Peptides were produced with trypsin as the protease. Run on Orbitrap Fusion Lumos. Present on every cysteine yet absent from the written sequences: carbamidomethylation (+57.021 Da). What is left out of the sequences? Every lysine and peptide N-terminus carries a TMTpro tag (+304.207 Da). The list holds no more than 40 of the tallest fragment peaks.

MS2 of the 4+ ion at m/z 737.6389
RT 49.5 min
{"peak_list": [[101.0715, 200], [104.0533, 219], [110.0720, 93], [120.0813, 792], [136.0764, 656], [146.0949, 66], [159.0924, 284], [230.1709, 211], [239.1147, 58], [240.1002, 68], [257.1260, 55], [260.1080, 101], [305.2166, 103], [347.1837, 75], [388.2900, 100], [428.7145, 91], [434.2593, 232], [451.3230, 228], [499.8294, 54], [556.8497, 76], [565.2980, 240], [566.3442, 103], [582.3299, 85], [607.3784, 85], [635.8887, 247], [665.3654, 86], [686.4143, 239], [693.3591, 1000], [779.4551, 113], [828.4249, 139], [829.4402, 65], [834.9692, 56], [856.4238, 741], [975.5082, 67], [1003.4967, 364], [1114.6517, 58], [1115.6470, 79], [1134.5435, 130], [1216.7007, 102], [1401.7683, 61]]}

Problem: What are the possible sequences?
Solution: EMQYFMQQWTGTNKDK (firm)

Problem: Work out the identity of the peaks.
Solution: 101.0715 = Q immonium | 104.0533 = M immonium | 120.0813 = F immonium | 136.0764 = Y immonium | 159.0924 = W immonium | 257.1260 = QQ internal | 260.1080 = MQ internal | 305.2166 = intact tag | 434.2593 = b1 | 451.3230 = y1 | 499.8294 = y3^2+ | 556.8497 = y4^2+ | 565.2980 = b2 | 566.3442 = y2 | 607.3784 = y5^2+ | 635.8887 = y6^2+ | 665.3654 = a3 | 686.4143 = y7^2+ | 693.3591 = b3 | 779.4551 = y8^2+ | 828.4249 = a4 | 834.9692 = y9-NH3^2+ | 856.4238 = b4 | 1003.4967 = b5 | 1134.5435 = b6

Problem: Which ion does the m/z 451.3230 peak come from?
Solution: The peak at m/z 451.3230 is y1: the last residue (K), charge 1+.

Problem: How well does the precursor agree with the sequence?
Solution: With a calculated m/z of 737.6370, the error comes to +2.5 ppm.